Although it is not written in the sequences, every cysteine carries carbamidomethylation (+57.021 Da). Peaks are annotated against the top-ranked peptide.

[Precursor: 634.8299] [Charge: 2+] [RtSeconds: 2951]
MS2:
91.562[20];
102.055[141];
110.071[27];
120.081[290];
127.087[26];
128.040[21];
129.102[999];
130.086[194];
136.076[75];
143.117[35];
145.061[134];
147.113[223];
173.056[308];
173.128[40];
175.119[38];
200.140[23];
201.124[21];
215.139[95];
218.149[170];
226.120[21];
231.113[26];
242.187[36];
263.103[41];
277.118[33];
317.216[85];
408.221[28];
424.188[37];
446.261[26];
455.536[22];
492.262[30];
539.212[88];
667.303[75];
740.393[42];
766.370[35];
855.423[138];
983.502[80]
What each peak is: [(147.113, "y(1)"), (218.149, "y(2)"), (317.216, "y(3)"), (446.261, "y(4)"), (740.393, "y(6)"), (855.423, "y(7)"), (983.502, "y(8)"), (492.262, "y(8)++"), (173.056, "b(1)"), (129.102, "y(1)-H2O"), (130.086, "y(1)-NH3"), (200.140, "y(2)-H2O"), (201.124, "y(2)-NH3"), (145.061, "a(1)"), (242.187, "internal IK"), (263.103, "internal DF"), (277.118, "internal FE"), (424.188, "internal FFE"), (539.212, "internal DFFE"), (102.055, "immonium E"), (120.081, "immonium F")]
Call: (+43.01)-EIKDFFEVAK (99%)
Share of listed intensity explained: 84%
Bond coverage: 8 of 9
Protein match: Exocyst complex component 1 (EXOC1, Q9NV70)
Residues: 421-430
Order not shown by the fragments: none

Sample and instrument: Species of origin: Homo sapiens. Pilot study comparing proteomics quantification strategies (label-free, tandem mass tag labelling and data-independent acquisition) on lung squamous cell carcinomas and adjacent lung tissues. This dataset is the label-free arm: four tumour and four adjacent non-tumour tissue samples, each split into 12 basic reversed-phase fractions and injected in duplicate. Sample details: material: lung tissue; clinical group: lung squamous cell carcinoma tumor; method: label-free LC-MS/MS, Q Exactive, basic reversed-phase fractionation; fraction: bRPLC fraction 07. Digestion enzyme: trypsin. MS2 fragmentation method: HCD.